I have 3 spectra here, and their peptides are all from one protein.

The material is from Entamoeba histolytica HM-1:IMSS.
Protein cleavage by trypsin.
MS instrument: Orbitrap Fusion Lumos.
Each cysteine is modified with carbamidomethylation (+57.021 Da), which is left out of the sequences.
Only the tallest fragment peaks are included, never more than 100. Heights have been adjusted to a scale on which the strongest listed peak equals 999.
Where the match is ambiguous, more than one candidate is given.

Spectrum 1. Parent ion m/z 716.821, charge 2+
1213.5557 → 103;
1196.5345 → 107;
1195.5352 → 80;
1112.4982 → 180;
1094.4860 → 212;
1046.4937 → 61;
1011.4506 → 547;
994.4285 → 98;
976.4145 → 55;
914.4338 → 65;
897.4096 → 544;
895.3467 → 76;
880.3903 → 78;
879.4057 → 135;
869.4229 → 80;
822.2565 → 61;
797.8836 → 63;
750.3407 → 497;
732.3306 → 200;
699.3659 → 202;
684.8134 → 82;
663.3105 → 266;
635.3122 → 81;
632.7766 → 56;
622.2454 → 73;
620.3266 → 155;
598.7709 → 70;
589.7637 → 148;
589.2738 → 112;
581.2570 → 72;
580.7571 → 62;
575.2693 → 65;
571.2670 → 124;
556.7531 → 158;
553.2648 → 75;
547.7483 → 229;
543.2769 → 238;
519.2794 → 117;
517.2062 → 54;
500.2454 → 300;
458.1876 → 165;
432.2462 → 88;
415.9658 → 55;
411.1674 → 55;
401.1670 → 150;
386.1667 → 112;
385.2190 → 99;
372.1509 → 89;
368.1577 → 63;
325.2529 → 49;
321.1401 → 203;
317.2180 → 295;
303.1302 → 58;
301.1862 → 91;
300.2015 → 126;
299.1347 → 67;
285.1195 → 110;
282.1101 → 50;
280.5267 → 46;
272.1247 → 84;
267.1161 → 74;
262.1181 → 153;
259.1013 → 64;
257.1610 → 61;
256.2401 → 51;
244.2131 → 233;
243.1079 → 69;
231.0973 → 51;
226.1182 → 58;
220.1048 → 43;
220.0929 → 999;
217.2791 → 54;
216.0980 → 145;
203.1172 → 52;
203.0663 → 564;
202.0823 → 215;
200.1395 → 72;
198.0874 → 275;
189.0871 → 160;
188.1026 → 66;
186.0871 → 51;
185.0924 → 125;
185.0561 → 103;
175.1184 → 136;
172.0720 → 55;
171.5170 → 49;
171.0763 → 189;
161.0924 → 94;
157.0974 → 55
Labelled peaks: [(220.09, "y2"), (321.14, "y3"), (200.14, "b2"), (257.16, "b3"), (385.22, "b5"), (500.25, "b6"), (663.31, "b7"), (750.34, "b8"), (897.41, "b9"), (1011.45, "b10"), (1112.50, "b11"), (556.75, "b11^2"), (1213.56, "b12"), (202.08, "y2-H2O"), (203.07, "y2-NH3"), (303.13, "y3-H2O"), (732.33, "b8-H2O"), (879.41, "b9-H2O"), (880.39, "b9-NH3"), (994.43, "b10-NH3"), (1094.49, "b11-H2O"), (547.75, "b11-H2O^2"), (1195.54, "b12-H2O"), (635.31, "a7"), (161.09, "int TS-CO"), (171.08, "int TS-H2O"), (186.09, "int AGG"), (188.10, "int NT-CO"), (189.09, "int TS"), (198.09, "int NT-H2O"), (216.10, "int NT"), (262.12, "int FN"), (1196.53, "b12-H2O 13C")]
Proposed peptide: KAGGADYSFNTTSN (very high)

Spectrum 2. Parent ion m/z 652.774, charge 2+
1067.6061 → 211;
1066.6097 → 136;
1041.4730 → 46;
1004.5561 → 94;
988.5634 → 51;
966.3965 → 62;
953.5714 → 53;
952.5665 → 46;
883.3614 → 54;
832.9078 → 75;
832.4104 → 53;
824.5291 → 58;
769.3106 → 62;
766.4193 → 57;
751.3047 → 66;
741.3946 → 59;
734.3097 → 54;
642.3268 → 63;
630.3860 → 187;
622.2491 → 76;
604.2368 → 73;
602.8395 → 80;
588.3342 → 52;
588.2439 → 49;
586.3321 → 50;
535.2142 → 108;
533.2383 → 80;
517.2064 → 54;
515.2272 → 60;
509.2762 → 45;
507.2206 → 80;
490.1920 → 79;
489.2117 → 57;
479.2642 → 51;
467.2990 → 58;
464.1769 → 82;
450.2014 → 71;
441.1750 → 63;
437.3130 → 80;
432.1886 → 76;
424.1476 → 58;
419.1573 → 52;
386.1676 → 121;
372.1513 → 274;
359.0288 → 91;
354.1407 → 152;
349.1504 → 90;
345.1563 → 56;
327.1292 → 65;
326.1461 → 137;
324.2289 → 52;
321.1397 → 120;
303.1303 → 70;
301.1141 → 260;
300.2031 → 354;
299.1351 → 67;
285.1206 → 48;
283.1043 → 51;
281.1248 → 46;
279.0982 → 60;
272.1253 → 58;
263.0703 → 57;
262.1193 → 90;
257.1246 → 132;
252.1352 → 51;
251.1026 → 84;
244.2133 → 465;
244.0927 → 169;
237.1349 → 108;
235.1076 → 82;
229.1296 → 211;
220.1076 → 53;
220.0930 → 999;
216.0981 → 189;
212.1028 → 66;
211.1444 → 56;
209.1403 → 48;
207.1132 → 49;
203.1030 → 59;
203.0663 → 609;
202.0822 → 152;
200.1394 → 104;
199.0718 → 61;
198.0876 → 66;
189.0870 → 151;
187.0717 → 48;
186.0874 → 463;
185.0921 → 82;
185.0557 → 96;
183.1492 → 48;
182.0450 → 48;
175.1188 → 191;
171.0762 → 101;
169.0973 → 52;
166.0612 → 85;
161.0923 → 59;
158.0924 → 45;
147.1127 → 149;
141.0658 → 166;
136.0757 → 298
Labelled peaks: [(220.09, "y2"), (321.14, "y3"), (186.09, "b3"), (257.12, "b4"), (372.15, "b5"), (535.21, "b6"), (622.25, "b7"), (769.31, "b8"), (883.36, "b9"), (202.08, "y2-H2O"), (203.07, "y2-NH3"), (303.13, "y3-H2O"), (354.14, "b5-H2O"), (517.21, "b6-H2O"), (604.24, "b7-H2O"), (751.30, "b8-H2O"), (966.40, "b10-H2O"), (158.09, "a3"), (229.13, "a4"), (507.22, "a6"), (244.09, "int GAD"), (301.11, "int GGAD"), (349.15, "int SFN"), (450.20, "int SFNT"), (136.08, "immonium Y")]
Proposed peptide: AGGADYSFNTTSN (very high)

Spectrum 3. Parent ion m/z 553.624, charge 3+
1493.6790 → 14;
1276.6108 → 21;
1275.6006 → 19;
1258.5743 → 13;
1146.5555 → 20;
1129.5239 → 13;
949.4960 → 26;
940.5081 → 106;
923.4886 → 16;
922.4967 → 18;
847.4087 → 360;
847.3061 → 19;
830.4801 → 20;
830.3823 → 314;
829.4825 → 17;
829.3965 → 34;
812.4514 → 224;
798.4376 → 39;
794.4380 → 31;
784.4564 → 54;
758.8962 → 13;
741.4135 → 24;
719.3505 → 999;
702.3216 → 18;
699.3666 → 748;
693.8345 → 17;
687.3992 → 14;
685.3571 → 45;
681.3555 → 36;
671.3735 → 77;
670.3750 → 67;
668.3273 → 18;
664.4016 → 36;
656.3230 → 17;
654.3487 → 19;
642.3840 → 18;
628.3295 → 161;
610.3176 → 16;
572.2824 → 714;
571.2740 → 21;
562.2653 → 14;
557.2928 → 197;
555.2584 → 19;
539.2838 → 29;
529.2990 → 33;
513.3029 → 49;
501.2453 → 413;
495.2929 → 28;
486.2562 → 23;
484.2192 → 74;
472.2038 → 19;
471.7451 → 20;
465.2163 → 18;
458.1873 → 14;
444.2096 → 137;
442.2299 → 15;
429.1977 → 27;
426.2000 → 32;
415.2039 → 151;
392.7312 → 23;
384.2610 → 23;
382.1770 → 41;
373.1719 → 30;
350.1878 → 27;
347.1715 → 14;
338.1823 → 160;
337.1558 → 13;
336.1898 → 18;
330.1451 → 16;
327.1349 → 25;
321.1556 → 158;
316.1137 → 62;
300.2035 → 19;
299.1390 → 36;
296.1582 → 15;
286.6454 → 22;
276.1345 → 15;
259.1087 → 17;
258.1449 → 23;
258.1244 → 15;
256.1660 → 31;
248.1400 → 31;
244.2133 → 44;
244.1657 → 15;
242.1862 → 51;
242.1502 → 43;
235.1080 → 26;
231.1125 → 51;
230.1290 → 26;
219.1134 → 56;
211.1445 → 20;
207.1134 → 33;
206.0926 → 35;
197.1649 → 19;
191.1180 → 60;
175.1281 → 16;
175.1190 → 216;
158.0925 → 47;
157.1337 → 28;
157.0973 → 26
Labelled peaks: [(175.12, "y1"), (338.18, "y2"), (501.25, "y3"), (572.28, "y4"), (286.65, "y4^2"), (719.35, "y5"), (847.41, "y6"), (1146.56, "y9"), (1275.60, "y10"), (758.90, "y12^2"), (256.17, "b3"), (384.26, "b4"), (513.30, "b5"), (628.33, "b6"), (699.37, "b7"), (350.19, "b7^2"), (812.45, "b8"), (940.51, "b9"), (158.09, "y1-NH3"), (321.16, "y2-NH3"), (484.22, "y3-NH3"), (555.26, "y4-NH3"), (702.32, "y5-NH3"), (830.38, "y6-NH3"), (1129.52, "y9-NH3"), (1258.57, "y10-NH3"), (693.83, "y11-NH3^2"), (495.29, "b5-H2O"), (610.32, "b6-H2O"), (681.36, "b7-H2O"), (794.44, "b8-H2O"), (922.50, "b9-H2O"), (923.49, "b9-NH3"), (671.37, "a7"), (784.46, "a8"), (191.12, "int FA-CO"), (207.11, "int AY-CO"), (219.11, "int FA"), (235.11, "int AY"), (242.15, "int LQ"), (242.19, "int LK"), (248.14, "int QF-CO"), (258.14, "int KE"), (276.13, "int QF"), (299.14, "int YY-CO"), (316.11, "int EDA"), (327.13, "int YY"), (347.17, "int QFA"), (373.17, "int KED"), (382.18, "int FAY"), (429.20, "int EDAL"), (444.21, "int KEDA"), (486.26, "int LKED"), (1276.61, "y10 13C")]
Proposed peptide: AALKEDALQFAYYR (very high)

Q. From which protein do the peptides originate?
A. Coactosin (EHI_168340, C4M4P4).

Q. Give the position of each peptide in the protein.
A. AALKEDALQFAYYR (53-66), KAGGADYSFNTTSN (135-148), AGGADYSFNTTSN (136-148).

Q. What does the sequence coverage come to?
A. 19% coverage, from 28 of 148 residues.